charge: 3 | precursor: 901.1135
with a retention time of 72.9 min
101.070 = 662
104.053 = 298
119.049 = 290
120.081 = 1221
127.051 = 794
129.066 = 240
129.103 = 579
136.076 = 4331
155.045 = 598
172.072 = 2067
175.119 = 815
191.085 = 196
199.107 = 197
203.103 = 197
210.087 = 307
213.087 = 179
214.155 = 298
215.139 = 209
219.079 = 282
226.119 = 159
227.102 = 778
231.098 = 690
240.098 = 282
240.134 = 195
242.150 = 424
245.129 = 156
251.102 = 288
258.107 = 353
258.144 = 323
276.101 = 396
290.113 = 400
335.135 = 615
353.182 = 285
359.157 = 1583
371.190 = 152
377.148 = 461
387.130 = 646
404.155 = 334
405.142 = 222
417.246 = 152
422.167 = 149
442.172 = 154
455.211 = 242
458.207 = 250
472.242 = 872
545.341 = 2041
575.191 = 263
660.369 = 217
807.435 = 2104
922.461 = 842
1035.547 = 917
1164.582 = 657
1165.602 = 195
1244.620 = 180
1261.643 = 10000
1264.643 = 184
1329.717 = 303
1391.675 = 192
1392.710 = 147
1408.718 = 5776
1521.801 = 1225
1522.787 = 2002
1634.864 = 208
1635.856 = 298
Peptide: GNYSMGVTEQIIFPEIDFDKIER
How sure: confident
Also possible: none found
Modifications: none | Formula: C121H185N29O39S | Calculated monoisotopic mass: 2700.3105 Da | Precursor error: +3.0 ppm | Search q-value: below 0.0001 | Protein: Large ribosomal subunit protein uL5 (rplE, A0A0B7GX58) | Residues: 130-152 | Precursor neutral mass: 2700.319 Da | Stretches of unproven order: G1-N2, M5-Q10, I21-E22
Fragment annotation: 101.070 is Imm-Q; 104.053 is Imm-M; 120.081 is Imm-F; 136.076 is Imm-Y; 155.045 is b2-NH3; 172.072 is b2; 175.119 is y1; 191.085 is SM-CO internal; 199.107 is PE-CO internal; 203.103 is TE-CO internal; 213.087 is TE-H2O internal; 214.155 is QI-CO internal; 219.079 is SM internal; 227.102 is PE internal; 231.098 is TE internal; 240.098 is EQ-H2O internal; 240.134 is GVT-H2O internal; 242.150 is QI internal; 245.129 is FP internal; 251.102 is YS internal; 258.107 is EQ internal; 258.144 is GVT internal; 276.101 is SMG internal; 335.135 is b3; 353.182 is EQI-H2O internal; 359.157 is TEQ internal; 371.190 is EQI internal; 404.155 is b4-H2O; 405.142 is b4-NH3; 417.246 is y3; 422.167 is b4; 455.211 is PEID internal; 472.242 is TEQI internal; 545.341 is y4; 660.369 is y5; 807.435 is y6; 922.461 is y7; 1035.547 is y8; 1164.582 is y9; 1244.620 is y10-NH3; 1261.643 is y10; 1391.675 is y11-NH3; 1408.718 is y11; 1521.801 is y12; 1634.864 is y13; 1635.856 is y13 iso1

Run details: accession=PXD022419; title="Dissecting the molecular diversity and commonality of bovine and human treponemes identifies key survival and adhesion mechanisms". Sample conditions: material: cell pellet. Cleaved with trypsin. The measurements were made on Q Exactive.